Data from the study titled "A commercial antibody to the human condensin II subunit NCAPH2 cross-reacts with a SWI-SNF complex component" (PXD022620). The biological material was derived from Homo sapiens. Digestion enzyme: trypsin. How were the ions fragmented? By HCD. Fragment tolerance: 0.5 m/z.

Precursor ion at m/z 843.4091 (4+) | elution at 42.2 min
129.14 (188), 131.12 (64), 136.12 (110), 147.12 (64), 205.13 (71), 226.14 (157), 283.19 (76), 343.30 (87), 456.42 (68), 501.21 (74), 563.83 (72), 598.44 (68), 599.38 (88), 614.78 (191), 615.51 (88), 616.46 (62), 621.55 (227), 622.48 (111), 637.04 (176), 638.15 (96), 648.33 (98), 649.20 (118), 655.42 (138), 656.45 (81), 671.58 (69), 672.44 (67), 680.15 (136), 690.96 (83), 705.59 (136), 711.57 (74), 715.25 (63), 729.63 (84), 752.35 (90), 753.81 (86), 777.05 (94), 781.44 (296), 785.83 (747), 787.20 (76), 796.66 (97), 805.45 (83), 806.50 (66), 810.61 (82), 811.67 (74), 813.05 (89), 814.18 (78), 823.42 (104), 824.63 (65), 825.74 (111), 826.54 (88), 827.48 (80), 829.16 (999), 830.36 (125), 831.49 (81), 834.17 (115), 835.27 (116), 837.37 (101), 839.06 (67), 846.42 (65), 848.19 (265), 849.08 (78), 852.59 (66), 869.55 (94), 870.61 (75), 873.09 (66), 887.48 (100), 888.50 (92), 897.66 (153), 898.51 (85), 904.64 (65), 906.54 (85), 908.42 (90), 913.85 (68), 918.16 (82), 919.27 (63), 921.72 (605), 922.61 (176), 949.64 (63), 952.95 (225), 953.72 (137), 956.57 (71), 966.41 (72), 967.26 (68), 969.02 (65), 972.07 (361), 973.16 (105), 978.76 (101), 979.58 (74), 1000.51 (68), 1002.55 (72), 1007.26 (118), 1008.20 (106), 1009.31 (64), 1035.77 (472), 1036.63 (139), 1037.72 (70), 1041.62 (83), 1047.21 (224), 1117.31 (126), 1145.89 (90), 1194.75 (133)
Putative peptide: MTPQGPSMGPPGYGGNPSVR(+28.03)PGLAQSGMDQSRK
How sure: favoured, 75%
Observed mass: 3369.607 Da
Peak identities: y1 (147.12), y8 (908.42), y16²⁺ (873.09), y17²⁺ (921.72), y18²⁺ (978.76), y19²⁺ (1007.26), y20²⁺ (1035.77), y20³⁺ (690.96), y21²⁺ (1117.31), y22²⁺ (1145.89), y23³⁺ (796.66), y24³⁺ (829.16), y29³⁺ (972.07), b9 (887.48), y1-H2O (129.14), y4-NH3 (501.21), a2 (205.13), prec-H2O⁴⁺ (839.06), imm(Y) (136.12)